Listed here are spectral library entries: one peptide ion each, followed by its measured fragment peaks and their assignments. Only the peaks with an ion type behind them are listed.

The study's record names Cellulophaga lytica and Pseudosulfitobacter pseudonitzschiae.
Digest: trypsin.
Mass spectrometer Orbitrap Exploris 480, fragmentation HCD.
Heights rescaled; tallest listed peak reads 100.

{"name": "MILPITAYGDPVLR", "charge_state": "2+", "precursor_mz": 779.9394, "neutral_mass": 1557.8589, "mz_array": [136.076,175.119,183.149,211.144,217.137,245.132,294.179,312.191,324.228,358.217,383.229,455.269,484.325,546.294,592.329,599.355,601.332,656.373,657.874,819.436,890.474,991.522,1104.604,1201.658,1314.746], "intensity_array": [3,3,29,21,48,57,5,11,4,8,8,4,57,4,9,4,39,21,13,35,30,73,14,100,10], "assignment": ["Y immonium","y1+","int(LP-CO)","int(LP)","a2+","b2+","int(PIT-H2O)","int(PIT)","int(ILP)","b3+","int(PITA)","b4+","y4+","int(PITAY)","y11-H2O++","y5+","y11++","y6+","y12++","y7+","y8+","y9+","y10+","y11+","y12+"]}
Est. probability: 0.99

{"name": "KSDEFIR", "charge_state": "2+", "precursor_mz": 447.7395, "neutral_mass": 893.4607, "mz_array": [101.107,120.081,175.119,199.108,435.273,439.225,564.315,679.342,748.367,766.374], "intensity_array": [3,5,12,3,8,27,19,26,7,100], "assignment": ["a1+","F immonium","y1+","b2-NH3+","y3+","prec-NH3++","y4+","y5+","y6-H2O+","y6+"]}
Est. probability: 0.99

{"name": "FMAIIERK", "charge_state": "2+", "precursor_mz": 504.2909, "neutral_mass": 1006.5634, "mz_array": [120.081,129.102,147.113,251.122,279.117,303.214,350.154,365.235,430.756,432.256,545.341,658.426,712.442,729.463,860.504], "intensity_array": [28,21,9,56,25,4,18,8,10,9,34,31,4,100,17], "assignment": ["F immonium","y1-H2O+","y1+","a2+","b2+","y2+","b3+","y6++","y7++","y3+","y4+","y5+","y6-NH3+","y6+","y7+"]}
Est. probability: 0.99

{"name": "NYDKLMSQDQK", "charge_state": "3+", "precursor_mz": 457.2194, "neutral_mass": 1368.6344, "mz_array": [104.053,129.102,130.086,136.076,147.113,250.119,258.145,275.172,605.288,736.328,849.412], "intensity_array": [14,100,15,28,30,12,11,12,28,15,11], "assignment": ["M immonium","y1-H2O+","y1-NH3+","Y immonium","y1+","a2+","y2-NH3+","y2+","y5+","y6+","y7+"]}
Est. probability: 0.99

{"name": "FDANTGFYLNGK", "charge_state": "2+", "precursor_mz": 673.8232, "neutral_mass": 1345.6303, "mz_array": [120.081,129.102,130.087,136.076,147.113,186.088,204.135,235.108,263.103,301.152,318.178,334.140,368.161,431.262,441.234,498.252,498.745,533.769,577.300,594.326,664.820,741.394,798.416,899.467,996.488,1013.505,1067.524,1084.543,1199.573], "intensity_array": [100,30,6,17,11,8,21,41,87,10,43,18,8,30,6,9,8,7,6,34,8,19,65,43,14,27,14,29,16], "assignment": ["F immonium","y1-H2O+","y1-NH3+","Y immonium","y1+","int(AN)","y2+","a2+","b2+","y3-NH3+","y3+","b3+","int(GFY)","y4+","y8-H2O++","y9-H2O++","y9-NH3++","y10-H2O++","y5-NH3+","y5+","prec-H2O++","y6+","y7+","y8+","y9-NH3+","y9+","y10-NH3+","y10+","y11+"]}
Est. probability: 0.99